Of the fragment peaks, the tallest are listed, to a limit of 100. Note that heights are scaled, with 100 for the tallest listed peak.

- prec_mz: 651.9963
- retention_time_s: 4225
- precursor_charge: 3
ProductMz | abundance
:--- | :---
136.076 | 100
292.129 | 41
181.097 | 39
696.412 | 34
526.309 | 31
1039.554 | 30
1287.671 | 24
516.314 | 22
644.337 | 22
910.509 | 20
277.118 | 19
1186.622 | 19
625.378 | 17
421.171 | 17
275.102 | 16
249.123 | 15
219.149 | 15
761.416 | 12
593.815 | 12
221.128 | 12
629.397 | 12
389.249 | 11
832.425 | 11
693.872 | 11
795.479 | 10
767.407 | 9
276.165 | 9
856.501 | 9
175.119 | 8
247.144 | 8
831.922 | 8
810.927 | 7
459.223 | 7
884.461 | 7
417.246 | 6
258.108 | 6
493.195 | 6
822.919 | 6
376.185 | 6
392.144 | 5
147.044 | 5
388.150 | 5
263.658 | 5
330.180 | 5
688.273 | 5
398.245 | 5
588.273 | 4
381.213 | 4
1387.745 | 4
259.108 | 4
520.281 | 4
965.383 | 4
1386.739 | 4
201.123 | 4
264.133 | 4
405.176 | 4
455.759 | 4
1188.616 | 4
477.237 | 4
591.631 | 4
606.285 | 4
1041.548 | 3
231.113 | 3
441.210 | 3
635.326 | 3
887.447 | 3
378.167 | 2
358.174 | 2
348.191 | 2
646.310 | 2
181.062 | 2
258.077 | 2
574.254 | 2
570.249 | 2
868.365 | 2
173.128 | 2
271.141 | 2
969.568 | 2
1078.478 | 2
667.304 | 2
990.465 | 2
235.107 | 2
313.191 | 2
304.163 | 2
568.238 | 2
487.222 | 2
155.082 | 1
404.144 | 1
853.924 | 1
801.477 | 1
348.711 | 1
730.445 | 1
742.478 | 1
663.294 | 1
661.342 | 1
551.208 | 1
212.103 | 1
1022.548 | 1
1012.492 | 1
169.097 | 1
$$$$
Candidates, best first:
  YQEFVTFEDVAVHLTR | almost certain
Modified residues: none
Precursor error: +2.0 ppm
Protein: Isoform 2 of Zinc finger protein 655 (ZNF655, Q8N720-2)
Protein positions: 73-88
Assignments:
| m/z | ion |
|---|---|
| 136.076 | immonium Y |
| 173.128 | int. VT-CO |
| 175.119 | y1 |
| 201.123 | int. VT |
| 219.149 | int. FV-CO |
| 221.128 | int. TF-CO |
| 231.113 | int. TF-H2O |
| 247.144 | int. FV |
| 249.123 | int. TF |
| 258.108 | int. QE |
| 259.108 | int. EF-H2O |
| 263.658 | y4²⁺ |
| 264.133 | a2 |
| 275.102 | b2-NH3 |
| 276.165 | y2 |
| 277.118 | int. EF |
| 292.129 | b2 |
| 313.191 | y5²⁺ |
| 330.180 | int. FVT-H2O |
| 348.191 | int. FVT |
| 348.711 | y6²⁺ |
| 358.174 | int. EFV-H2O |
| 376.185 | int. EFV |
| 378.167 | int. TFE |
| 389.249 | y3 |
| 392.144 | int. FED |
| 398.245 | y7²⁺ |
| 404.144 | b3-NH3 |
| 405.176 | int. QEF |
| 421.171 | b3 |
| 455.759 | y8²⁺ |
| 477.237 | int. EFVT |
| 493.195 | int. TFED |
| 520.281 | y9²⁺ |
| 526.309 | y4 |
| 551.208 | b4-NH3 |
| 568.238 | b4 |
| 593.815 | y10²⁺ |
| 625.378 | y5 |
| 635.326 | y11-H2O²⁺ |
| 644.337 | y11²⁺ |
| 667.304 | b5 |
| 693.872 | y12²⁺ |
| 696.412 | y6 |
| 767.407 | y13²⁺ |
| 795.479 | y7 |
| 822.919 | y14-H2O²⁺ |
| 831.922 | y14²⁺ |
| 832.425 | y14²⁺+i |
| 887.447 | y15-NH3²⁺ |
| 910.509 | y8 |
| 1039.554 | y9 |
| 1186.622 | y10 |
| 1287.671 | y11 |
| 1386.739 | y12 |
| 1387.745 | y12+i |

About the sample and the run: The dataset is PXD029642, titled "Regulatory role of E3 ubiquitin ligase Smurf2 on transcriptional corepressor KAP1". The origin of the sample is Homo sapiens. Conditions of this sample: strain: HEK293T; material: cells; genotype: FLAG-KAP1 overexpression. The peptides result from digestion with trypsin. Setup: Q Exactive, HCD.